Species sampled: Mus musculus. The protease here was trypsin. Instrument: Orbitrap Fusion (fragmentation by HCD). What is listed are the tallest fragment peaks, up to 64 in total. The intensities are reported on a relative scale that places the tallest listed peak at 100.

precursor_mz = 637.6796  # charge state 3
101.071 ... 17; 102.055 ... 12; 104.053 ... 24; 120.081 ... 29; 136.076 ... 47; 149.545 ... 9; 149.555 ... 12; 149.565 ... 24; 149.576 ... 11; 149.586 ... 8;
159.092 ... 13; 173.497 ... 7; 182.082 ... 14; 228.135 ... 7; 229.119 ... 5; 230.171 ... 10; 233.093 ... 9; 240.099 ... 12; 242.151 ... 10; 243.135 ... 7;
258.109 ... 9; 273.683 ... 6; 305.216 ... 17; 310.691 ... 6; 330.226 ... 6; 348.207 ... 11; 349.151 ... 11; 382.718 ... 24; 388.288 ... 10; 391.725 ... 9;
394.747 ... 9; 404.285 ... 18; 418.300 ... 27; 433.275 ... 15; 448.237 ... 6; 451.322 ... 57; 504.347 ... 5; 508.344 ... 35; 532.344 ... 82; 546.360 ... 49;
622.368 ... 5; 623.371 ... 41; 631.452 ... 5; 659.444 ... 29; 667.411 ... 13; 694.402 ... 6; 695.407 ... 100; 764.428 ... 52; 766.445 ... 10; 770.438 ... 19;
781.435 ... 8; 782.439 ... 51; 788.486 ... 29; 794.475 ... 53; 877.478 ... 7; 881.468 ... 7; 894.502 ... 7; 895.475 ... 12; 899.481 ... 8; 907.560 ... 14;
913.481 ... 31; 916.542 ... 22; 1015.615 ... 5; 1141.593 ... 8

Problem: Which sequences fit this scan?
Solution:
1. (tmtpro)-GAVYSMVEFN(deam)GK(tmtpro)	near certain, 99%

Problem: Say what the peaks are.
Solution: {"102.055": "immonium E", "104.053": "immonium M", "120.081": "immonium F", "136.076": "immonium Y", "229.119": "internal-VE", "305.216": "intact tag", "433.275": "b2", "451.322": "y1", "504.347": "a3", "508.344": "y2", "532.344": "b3", "623.371": "y3", "667.411": "a4", "695.407": "b4", "764.428": "b5-H2O", "770.438": "y4", "782.439": "b5", "881.468": "y5-H2O", "895.475": "b6-H2O", "899.481": "y5", "913.481": "b6", "1141.593": "b8"}